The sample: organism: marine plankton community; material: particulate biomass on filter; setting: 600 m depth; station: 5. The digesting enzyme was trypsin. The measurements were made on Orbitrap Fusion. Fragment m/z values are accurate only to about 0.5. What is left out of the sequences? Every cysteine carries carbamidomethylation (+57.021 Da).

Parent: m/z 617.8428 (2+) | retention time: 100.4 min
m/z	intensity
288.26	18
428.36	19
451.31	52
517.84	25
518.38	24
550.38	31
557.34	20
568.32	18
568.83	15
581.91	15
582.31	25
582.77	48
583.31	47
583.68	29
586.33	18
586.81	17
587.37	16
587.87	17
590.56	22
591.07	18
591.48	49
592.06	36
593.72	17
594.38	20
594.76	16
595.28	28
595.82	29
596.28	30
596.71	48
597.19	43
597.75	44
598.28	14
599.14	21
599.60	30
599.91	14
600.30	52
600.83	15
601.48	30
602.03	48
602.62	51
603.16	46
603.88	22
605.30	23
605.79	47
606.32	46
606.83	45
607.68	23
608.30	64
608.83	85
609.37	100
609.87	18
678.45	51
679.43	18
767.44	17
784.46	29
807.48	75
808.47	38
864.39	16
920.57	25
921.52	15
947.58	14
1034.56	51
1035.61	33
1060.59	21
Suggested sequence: VTNLEQVYLR (prob. 0.99)
PTMs: none
Mass error: -0.6 ppm
Share of listed intensity explained: 32%
Cleavages seen: 9 of 9
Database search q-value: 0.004
Observed mass: 1233.671 Da
Order taken from the database: none
Peak assignments:
288.26	18	y2
428.36	19	b4
451.31	52	y3
517.84	25	y8²⁺
518.38	24	?
550.38	31	y4
557.34	20	b5
568.32	18	y9²⁺
568.83	15	?
581.91	15	?
582.31	25	?
582.77	48	?
583.31	47	?
583.68	29	?
586.33	18	?
586.81	17	?
587.37	16	?
587.87	17	?
590.56	22	?
591.07	18	?
591.48	49	?
592.06	36	?
593.72	17	?
594.38	20	?
594.76	16	?
595.28	28	?
595.82	29	?
596.28	30	?
596.71	48	?
597.19	43	?
597.75	44	?
598.28	14	?
599.14	21	?
599.60	30	?
599.91	14	?
600.30	52	?
600.83	15	?
601.48	30	?
602.03	48	?
602.62	51	?
603.16	46	?
603.88	22	?
605.30	23	?
605.79	47	?
606.32	46	?
606.83	45	?
607.68	23	?
608.30	64	?
608.83	85	precursor-H2O²⁺
609.37	100	?
609.87	18	?
678.45	51	y5
679.43	18	y5 iso1
767.44	17	b7-NH3
784.46	29	b7
807.48	75	y6
808.47	38	y6 iso1
864.39	16	?
920.57	25	y7
921.52	15	y7 iso1
947.58	14	b8
1034.56	51	y8
1035.61	33	y8 iso1
1060.59	21	b9